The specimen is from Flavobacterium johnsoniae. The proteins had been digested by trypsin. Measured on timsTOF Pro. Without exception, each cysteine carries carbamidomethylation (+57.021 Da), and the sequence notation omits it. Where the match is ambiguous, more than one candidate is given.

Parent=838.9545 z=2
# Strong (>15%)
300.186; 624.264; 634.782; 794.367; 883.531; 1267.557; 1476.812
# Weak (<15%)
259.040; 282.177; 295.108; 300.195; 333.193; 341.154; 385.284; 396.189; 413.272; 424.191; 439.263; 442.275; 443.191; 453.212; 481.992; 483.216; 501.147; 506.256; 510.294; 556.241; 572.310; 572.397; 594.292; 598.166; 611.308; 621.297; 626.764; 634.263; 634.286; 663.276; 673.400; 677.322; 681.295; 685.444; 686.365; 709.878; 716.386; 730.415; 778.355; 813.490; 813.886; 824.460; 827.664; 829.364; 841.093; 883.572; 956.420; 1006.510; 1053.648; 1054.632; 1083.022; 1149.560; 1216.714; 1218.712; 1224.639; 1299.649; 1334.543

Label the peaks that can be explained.
y3 333.19
int(PYY) 424.19
y8^2 442.28
b4-18 443.19
int(PYYGI) 594.29
b5 624.26
b6-18 663.28
y6 673.40
b6 681.30
y13-17^2 730.42
b7 794.37
y8 883.53
y10 1053.65
y11 1216.71
y13 1476.81

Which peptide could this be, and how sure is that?
EAPYYGIPIINIGTR (99%)